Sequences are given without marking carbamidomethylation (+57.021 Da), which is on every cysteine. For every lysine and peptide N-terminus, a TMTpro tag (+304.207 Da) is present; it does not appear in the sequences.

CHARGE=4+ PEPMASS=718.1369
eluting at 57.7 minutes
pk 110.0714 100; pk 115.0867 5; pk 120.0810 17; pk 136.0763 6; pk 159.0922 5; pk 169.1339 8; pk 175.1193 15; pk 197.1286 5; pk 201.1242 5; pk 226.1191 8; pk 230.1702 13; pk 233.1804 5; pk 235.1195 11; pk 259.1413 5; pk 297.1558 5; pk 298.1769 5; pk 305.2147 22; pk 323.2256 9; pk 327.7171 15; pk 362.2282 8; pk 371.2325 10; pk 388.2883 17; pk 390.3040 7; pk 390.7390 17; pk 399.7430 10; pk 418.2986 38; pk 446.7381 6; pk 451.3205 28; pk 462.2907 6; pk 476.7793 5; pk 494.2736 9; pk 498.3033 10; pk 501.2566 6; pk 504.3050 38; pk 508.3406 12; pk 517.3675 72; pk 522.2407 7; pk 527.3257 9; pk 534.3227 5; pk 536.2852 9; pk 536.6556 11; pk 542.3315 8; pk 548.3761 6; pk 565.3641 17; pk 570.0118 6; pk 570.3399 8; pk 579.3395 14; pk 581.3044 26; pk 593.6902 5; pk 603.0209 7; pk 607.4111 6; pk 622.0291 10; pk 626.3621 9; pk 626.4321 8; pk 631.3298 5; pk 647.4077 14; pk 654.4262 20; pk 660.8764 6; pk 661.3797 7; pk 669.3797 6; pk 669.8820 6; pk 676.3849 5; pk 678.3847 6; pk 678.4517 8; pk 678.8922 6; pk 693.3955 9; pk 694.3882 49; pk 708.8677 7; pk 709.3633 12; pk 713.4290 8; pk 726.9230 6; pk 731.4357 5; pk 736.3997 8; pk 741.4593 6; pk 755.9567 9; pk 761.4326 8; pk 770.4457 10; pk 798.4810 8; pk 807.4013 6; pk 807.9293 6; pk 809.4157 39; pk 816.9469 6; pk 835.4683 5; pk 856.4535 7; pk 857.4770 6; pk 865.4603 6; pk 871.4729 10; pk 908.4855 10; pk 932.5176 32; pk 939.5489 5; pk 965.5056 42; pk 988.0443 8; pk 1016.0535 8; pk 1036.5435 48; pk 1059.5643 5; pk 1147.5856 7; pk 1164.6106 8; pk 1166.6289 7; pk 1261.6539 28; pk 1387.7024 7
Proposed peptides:
- LVHSGPGKGS(ph)PQAGVDLSFATR	99%
Modified residues: phosphorylation on S10
Molecular formula: C111[13C]14H204N31[15N]4O39P
Calculated mass: 2868.5144 Da
Mass error: +1.4 ppm
Share of listed intensity explained: 56%
Backbone bonds with an ion: 18 of 21
Order not shown by the fragments: P6-G7, G9-S10, F19-A20
Peak labels:
- y1, 175.1193
- y4, 494.2736
- y5, 581.3044
- y6, 694.3882
- y7, 809.4157
- y8, 908.4855
- y9, 965.5056
- y10, 1036.5435
- y11, 1164.6106
- y12, 1261.6539
- y12^2, 631.3298
- b1, 418.2986
- b2, 517.3675
- b3, 654.4262
- b3^2, 327.7171
- b4, 741.4593
- b4^2, 371.2325
- b5, 798.4810
- b5^2, 399.7430
- b7^2, 476.7793
- b8^3, 462.2907
- b20^3, 865.4603
- y2-NH3, 259.1413
- y6-H2O, 676.3849
- y11-NH3, 1147.5856
- y14-H3PO4, 1387.7024
- y18-H3PO4^2, 1016.0535
- y19-H3PO4^2, 1059.5643
- b4-H2O^2, 362.2282
- b5-H2O^2, 390.7390
- b10-H3PO4^2, 755.9567
- a1, 390.3040
- a3, 626.4321
- internal LS, 201.1242
- internal PQ, 226.1191
- internal PQA, 297.1558
- Imm-H, 110.0714
- Imm-F, 120.0810
- whole tag, 305.2147

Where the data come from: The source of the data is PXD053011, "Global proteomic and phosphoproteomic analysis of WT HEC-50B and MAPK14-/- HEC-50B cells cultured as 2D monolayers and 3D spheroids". The sample under study is from Homo sapiens. Sample conditions: strain: HEC-50B; material: cells; time: 12 days culture; extract: phosphopeptides (Fe-NTA enrichment); mixed conditions: wild type and MAPK14 knockout, 2D monolayer and 3D spheroid; fraction: 3. The proteins had been digested by trypsin. Measured on Orbitrap Exploris 480 (HCD).